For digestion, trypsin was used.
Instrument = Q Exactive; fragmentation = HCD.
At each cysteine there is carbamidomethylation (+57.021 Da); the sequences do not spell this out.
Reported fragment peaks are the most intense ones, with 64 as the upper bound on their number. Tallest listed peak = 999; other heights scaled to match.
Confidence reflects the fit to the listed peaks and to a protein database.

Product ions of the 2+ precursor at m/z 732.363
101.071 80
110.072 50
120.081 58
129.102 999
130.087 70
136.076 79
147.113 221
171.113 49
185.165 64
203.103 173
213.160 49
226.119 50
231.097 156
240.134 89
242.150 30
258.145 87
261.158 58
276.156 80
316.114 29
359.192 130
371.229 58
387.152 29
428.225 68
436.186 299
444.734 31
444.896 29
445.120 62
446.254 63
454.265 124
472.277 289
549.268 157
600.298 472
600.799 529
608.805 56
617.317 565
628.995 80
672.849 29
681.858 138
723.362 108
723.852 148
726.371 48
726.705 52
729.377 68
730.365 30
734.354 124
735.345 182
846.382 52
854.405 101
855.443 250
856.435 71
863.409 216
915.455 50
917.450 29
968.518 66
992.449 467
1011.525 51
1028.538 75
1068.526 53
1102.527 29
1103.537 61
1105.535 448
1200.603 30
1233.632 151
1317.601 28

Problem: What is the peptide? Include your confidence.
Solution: TEKLEQWLCEK
Reliability: 0.99

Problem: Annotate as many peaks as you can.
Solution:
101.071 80 immonium Q
110.072 50 none
120.081 58 none
129.102 999 y1-H2O
130.087 70 y1-NH3
136.076 79 none
147.113 221 y1
171.113 49 none
185.165 64 none
203.103 173 a2
213.160 49 none
226.119 50 none
231.097 156 b2
240.134 89 none
242.150 30 none
258.145 87 y2-H2O
261.158 58 none
276.156 80 y2
316.114 29 none
359.192 130 b3
371.229 58 internal EKL
387.152 29 none
428.225 68 internal QWL
436.186 299 y3
444.734 31 none
444.896 29 none
445.120 62 none
446.254 63 none
454.265 124 b4-H2O
472.277 289 b4
549.268 157 y4
600.298 472 none
600.799 529 none
608.805 56 y9-NH3++
617.317 565 y9++
628.995 80 none
672.849 29 none
681.858 138 none
723.362 108 parent-H2O++
723.852 148 parent-NH3++
726.371 48 none
726.705 52 none
729.377 68 b6
730.365 30 none
734.354 124 none
735.345 182 y5
846.382 52 y6-NH3
854.405 101 none
855.443 250 none
856.435 71 none
863.409 216 y6
915.455 50 b7
917.450 29 none
968.518 66 none
992.449 467 y7
1011.525 51 b8-NH3
1028.538 75 b8
1068.526 53 none
1102.527 29 none
1103.537 61 none
1105.535 448 y8
1200.603 30 none
1233.632 151 y9
1317.601 28 b10

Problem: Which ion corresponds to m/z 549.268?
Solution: The signal at m/z 549.268 corresponds to y4, namely the last 4 residues (LCEK), charge 1+.